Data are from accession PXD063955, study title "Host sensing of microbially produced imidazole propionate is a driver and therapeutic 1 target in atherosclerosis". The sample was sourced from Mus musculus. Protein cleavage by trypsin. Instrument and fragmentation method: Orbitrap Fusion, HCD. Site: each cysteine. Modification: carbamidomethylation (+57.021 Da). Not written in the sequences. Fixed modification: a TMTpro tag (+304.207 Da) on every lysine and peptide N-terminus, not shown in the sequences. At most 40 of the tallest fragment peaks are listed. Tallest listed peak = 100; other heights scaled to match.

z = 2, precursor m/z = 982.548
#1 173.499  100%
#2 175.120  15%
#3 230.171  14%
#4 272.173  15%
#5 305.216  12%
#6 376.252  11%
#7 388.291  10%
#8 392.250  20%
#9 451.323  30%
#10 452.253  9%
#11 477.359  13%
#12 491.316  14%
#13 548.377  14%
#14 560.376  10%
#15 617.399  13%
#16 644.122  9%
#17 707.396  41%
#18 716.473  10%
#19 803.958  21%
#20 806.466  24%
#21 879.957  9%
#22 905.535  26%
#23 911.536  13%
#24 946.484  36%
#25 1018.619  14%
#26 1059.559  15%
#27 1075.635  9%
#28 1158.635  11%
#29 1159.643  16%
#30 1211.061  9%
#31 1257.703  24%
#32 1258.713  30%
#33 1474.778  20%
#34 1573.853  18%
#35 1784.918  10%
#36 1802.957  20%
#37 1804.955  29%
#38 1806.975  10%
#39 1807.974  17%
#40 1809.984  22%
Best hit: SVTDVVIGPLCTSVGR - 0.99
Modified residues: only the fixed ones
Chemical formula: C78[13C]7H147N21[15N]2O27S
Calculated monoisotopic mass: 1963.0733 Da
Matched intensity: 40%
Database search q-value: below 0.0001
Source protein: Caveolin-2 (Cav2, Q9WVC3)
Residues: 135-150
Peak assignments:
#1 173.499  100% none
#2 175.120  15% y1
#3 230.171  14% none
#4 272.173  15% none
#5 305.216  12% cleaved tag
#6 376.252  11% none
#7 388.291  10% none
#8 392.250  20% b1
#9 451.323  30% none
#10 452.253  9% none
#11 477.359  13% none
#12 491.316  14% b2
#13 548.377  14% none
#14 560.376  10% none
#15 617.399  13% none
#16 644.122  9% none
#17 707.396  41% b4
#18 716.473  10% none
#19 803.958  21% none
#20 806.466  24% b5
#21 879.957  9% none
#22 905.535  26% b6
#23 911.536  13% none
#24 946.484  36% y9
#25 1018.619  14% b7
#26 1059.559  15% y10
#27 1075.635  9% b8
#28 1158.635  11% y11
#29 1159.643  16% y11 isotope
#30 1211.061  9% none
#31 1257.703  24% y12
#32 1258.713  30% y12 isotope
#33 1474.778  20% none
#34 1573.853  18% none
#35 1784.918  10% none
#36 1802.957  20% none
#37 1804.955  29% none
#38 1806.975  10% none
#39 1807.974  17% none
#40 1809.984  22% none